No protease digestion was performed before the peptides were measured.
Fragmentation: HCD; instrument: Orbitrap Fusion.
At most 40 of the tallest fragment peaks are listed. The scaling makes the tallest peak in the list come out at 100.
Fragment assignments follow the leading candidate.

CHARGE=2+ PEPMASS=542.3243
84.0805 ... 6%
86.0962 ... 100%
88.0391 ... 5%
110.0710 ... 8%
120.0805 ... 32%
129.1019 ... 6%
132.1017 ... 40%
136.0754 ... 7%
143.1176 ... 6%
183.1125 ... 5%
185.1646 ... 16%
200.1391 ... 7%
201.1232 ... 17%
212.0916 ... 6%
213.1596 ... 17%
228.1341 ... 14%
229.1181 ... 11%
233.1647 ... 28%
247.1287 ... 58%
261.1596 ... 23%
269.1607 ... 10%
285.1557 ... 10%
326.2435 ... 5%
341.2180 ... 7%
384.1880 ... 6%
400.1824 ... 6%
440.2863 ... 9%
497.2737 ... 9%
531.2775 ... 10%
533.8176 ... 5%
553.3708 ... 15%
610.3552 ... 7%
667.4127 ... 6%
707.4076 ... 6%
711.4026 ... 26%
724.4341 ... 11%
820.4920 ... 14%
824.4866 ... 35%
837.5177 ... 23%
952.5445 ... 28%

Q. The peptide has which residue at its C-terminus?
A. Leucine or isoleucine, i.e. L/I.

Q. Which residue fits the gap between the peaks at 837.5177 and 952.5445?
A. They sit 115.0268 apart, and that matches aspartate (D) (residue mass 115.0269).

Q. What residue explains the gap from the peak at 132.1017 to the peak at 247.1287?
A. The difference is 115.0270, which corresponds to aspartate (D), residue mass 115.0269.

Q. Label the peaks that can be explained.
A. 86.0962 imm(L/I) | 88.0391 imm(D) | 132.1017 y(1) | 185.1646 a(2) | 200.1391 int LN-28 | 213.1596 b(2) | 228.1341 int LN | 229.1181 y(2)-18 | 247.1287 y(2) | 285.1557 int ING | 326.2435 b(3) | 341.2180 int LLN | 400.1824 int NGID | 440.2863 b(4) | 531.2775 y(5) | 553.3708 b(5) | 667.4127 b(6) | 707.4076 b(7)-17 | 724.4341 b(7) | 820.4920 b(8)-17 | 837.5177 b(8) | 952.5445 b(9)

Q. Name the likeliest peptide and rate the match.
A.
#1 VLLNINGIDL	almost certain, 99%
Likely interfering peptide: FLITILDHL/2 at m/z 542.82, with 261.1596 b(2) | 269.1607 y(2) | 384.1880 y(3) | 497.2737 y(4) | 610.3552 y(5) | 711.4026 y(6) | 824.4866 y(7)